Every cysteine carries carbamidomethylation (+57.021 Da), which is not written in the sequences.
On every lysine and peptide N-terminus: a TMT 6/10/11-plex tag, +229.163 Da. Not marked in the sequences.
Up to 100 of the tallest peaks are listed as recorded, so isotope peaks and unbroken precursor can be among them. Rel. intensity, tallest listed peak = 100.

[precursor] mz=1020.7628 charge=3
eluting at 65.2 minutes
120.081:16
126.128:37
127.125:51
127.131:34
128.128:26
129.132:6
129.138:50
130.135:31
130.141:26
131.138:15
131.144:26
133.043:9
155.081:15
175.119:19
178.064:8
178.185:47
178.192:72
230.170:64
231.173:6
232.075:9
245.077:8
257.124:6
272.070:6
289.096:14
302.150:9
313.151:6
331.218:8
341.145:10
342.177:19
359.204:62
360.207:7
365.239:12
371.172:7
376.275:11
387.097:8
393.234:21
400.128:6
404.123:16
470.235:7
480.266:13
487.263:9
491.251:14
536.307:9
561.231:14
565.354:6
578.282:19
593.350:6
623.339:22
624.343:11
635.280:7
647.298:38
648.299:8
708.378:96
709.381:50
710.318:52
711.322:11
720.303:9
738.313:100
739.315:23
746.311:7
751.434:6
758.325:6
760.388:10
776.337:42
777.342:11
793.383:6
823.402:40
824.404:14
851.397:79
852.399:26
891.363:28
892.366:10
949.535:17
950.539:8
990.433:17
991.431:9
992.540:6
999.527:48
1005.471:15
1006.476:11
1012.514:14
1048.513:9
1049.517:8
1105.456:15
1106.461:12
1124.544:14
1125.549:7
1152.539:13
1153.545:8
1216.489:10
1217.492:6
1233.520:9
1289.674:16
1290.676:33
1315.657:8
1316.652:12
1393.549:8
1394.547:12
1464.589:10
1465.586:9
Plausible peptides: {"TCSCLPGFSGDGQACQDVDECQPSR": "secure"}
Chemical formula: C118[13C]4H191N36[15N]O47S4 | Intensity explained: 65% | Bonds covered: 18 of 24 | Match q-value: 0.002 | Protein: Nidogen-1 (NID1, P14543) | Organism: Homo sapiens | Observed mass: 3059.267 Da | Order not fixed by the main ion series: P6-G7, S9-Q13, P23-S24
Peak labels: 738.313 b4, 851.397 b5, 230.170 cleaved tag, 359.204 y3, 710.318 a4, 127.125 tag reporter, 129.138 tag reporter, 776.337 y6, 823.402 a5, 647.298 y5, 126.128 tag reporter, 127.131 tag reporter, 130.135 tag reporter, 891.363 y7, 131.144 tag reporter, 128.128 tag reporter, 130.141 tag reporter, 852.399 b5+i, 739.315 b4+i, 578.282 b3, 342.177 y3-NH3, 175.119 y1, 990.433 y8, 120.081 immonium F, 404.123 CQD internal, 1105.456 y9, 1005.471 b7, 131.138 tag reporter, 1124.544 a8, 824.404 a5+i, 561.231 PGFSGD internal, 491.251 b2, 1152.539 b8, 1394.547 y11+i, 1106.461 y9+i, 1006.476 b7+i, 711.322 a4+i, 777.342 y6+i, 1464.589 y12, 1216.489 y10-NH3, 892.366 y7+i, 133.043 immonium C(cam), 720.303 b4-H2O, 1465.586 y12+i, 991.431 y8+i, 1233.520 y10, 487.263 y4, 302.150 PGF internal, 1393.549 y11, 1153.545 b8+i, 648.299 y5+i, 331.218 b1, 360.207 y3+i, 1125.549 a8+i, 470.235 y4-NH3, 129.132 tag reporter, 758.325 y6-H2O, 257.124 GQA internal, 1217.492 y10-NH3+i, 231.173 cleaved tag+i, 313.151 QPS internal

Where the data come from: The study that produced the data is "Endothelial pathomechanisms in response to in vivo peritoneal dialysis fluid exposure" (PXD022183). The sample derives from Homo sapiens. Proteolysis: trypsin. The peptide ions were fragmented by HCD; the mass spectrometer was Q Exactive.